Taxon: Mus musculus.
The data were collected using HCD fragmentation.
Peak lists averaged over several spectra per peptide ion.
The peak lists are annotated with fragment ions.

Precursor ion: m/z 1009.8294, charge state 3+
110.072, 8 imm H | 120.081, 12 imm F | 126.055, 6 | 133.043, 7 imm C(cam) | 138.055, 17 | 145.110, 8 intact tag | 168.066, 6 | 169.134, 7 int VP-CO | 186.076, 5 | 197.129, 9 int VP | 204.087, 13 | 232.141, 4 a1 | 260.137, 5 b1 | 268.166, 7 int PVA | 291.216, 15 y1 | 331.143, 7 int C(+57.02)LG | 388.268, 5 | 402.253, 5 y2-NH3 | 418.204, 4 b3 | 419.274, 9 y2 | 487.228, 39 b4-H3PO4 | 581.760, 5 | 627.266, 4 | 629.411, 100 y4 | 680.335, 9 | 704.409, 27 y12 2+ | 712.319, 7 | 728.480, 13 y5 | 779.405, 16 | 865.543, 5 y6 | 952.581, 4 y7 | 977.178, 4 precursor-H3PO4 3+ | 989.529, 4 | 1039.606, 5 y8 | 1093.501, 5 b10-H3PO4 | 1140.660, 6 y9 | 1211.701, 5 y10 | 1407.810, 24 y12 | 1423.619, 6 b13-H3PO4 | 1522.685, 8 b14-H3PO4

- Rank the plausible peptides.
  1. (+144.10)-DSAS(+79.97)PSTSSFC(+57.02)LGVPVATSSHVPIQK(+144.10) (85%)

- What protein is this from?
  Cullin-4B (Cul4b, A2A432), residues 146 to 171.

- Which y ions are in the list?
  y1, y2, y4, y5, y6, y7, y8, y9, y10 and y12.

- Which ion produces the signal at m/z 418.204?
  The peak at m/z 418.204 is the ion b3, which here means the first 3 residues (DSA), charge 1+.